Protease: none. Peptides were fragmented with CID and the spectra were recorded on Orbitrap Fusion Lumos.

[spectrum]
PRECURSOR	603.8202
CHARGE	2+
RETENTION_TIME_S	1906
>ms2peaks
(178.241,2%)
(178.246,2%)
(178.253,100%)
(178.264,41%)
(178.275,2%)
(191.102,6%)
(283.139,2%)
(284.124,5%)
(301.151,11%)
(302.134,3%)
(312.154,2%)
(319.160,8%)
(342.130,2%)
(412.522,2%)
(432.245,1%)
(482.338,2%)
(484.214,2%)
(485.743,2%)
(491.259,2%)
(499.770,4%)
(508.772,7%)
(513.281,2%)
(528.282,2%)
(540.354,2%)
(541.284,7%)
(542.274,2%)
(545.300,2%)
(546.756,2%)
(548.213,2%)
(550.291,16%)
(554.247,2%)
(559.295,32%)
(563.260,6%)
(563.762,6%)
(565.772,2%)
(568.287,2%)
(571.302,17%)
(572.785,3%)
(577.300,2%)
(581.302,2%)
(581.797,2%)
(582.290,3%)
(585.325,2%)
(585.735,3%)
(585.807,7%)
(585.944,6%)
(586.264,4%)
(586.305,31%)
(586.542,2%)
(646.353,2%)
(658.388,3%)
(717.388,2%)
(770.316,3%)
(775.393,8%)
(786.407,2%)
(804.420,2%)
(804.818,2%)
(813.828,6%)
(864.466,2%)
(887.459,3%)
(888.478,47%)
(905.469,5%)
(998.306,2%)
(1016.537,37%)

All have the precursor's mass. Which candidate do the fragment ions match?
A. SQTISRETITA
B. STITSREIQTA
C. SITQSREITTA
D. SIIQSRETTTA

(B)

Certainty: very high, 99%
Annotation: y2 191.10; y3 319.16; y4 432.25; y6 717.39; y7 804.42; y8 905.47; b6 646.35; b7 775.39; b8 888.48; b9 1016.54; b9++ 508.77; b10++ 559.30; y3-H2O 301.15; y3-NH3 302.13; y7-H2O 786.41; y8-H2O 887.46; b9-H2O++ 499.77; b10-H2O++ 550.29